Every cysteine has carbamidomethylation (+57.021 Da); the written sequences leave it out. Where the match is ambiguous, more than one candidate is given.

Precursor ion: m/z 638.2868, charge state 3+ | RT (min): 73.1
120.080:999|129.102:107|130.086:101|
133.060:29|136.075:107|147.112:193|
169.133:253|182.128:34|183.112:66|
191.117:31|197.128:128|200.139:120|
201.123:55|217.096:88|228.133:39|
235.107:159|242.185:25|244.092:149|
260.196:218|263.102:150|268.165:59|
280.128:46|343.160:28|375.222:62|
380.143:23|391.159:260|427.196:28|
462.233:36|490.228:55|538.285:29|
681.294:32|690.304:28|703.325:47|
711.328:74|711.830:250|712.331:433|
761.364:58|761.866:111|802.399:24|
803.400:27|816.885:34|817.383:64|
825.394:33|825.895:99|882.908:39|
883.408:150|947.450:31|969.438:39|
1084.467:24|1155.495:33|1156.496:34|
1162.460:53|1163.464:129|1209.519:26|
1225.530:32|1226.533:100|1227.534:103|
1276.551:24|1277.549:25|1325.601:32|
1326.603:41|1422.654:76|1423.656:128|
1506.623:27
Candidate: FDQVPVAADGSYTYDLK with an aluminium ion in place of three protons (+23.958 Da) (unlocalised) - 0.90
Protein's organism: Nitrososphaera viennensis
Neutral mass: 1911.839 Da
Peak annotations: imm. F 120.08, y1-H2O 129.10, y1-NH3 130.09, imm. Y 136.08, y1 147.11, VP-CO internal 169.13, VP internal 197.13, QV internal 228.13, a2 235.11, y2 260.20, b2 263.10, y3 375.22, b3 391.16, b4 490.23, y4 538.29, y13-H2O 2+ 703.33, y13 2+ 712.33, y14 2+ 761.87, y6 802.40, y15-H2O 2+ 816.89, y15-NH3 2+ 817.38, y15 2+ 825.90, y16 2+ 883.41, y10 1156.50, y11-H2O 1209.52, y11 1227.53, y12 1326.60, y13 1423.66

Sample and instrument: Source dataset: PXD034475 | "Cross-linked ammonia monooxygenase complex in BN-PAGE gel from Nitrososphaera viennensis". organism=Nitrososphaera viennensis EN76. Recorded for this sample: strain: EN76; material: membrane protein complex (ammonia monooxygenase band); treatment: DSSO cross-linking; medium: freshwater medium with ammonium chloride and pyruvate, continuous culture; extract: DDM membrane extract, BN-PAGE band 7. Proteins were subjected to digestion with trypsin. Mass spectrometer Q Exactive HF, fragmentation HCD.